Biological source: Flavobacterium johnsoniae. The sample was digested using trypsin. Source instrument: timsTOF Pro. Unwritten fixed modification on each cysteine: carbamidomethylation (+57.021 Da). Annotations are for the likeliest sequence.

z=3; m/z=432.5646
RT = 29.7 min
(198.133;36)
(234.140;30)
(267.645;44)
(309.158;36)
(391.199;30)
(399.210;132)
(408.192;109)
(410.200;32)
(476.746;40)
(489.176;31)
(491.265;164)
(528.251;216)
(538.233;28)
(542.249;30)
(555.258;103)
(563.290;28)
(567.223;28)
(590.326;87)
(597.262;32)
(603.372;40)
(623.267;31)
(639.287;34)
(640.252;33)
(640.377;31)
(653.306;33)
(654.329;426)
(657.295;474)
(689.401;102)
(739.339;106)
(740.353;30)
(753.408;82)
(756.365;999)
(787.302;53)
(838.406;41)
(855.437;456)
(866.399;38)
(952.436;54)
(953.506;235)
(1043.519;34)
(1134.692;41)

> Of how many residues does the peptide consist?
11 residues in total.

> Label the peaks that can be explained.
399.210: y3
476.746: y8^2
528.251: y4
639.287: y5-H2O
657.295: y5
739.339: y6-NH3
756.365: y6
838.406: y7-NH3
855.437: y7

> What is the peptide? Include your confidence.
1) MLVPVVEESHR, almost certain

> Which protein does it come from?
Transporter, CPA2 family (SAMN05444388_11199, A0A1M5TER6), residues 535 to 545.

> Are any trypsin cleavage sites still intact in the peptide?
Zero missed sites.

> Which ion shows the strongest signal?
That's y6 at m/z 756.365, in other words the last 6 residues (VEESHR), charge 1+.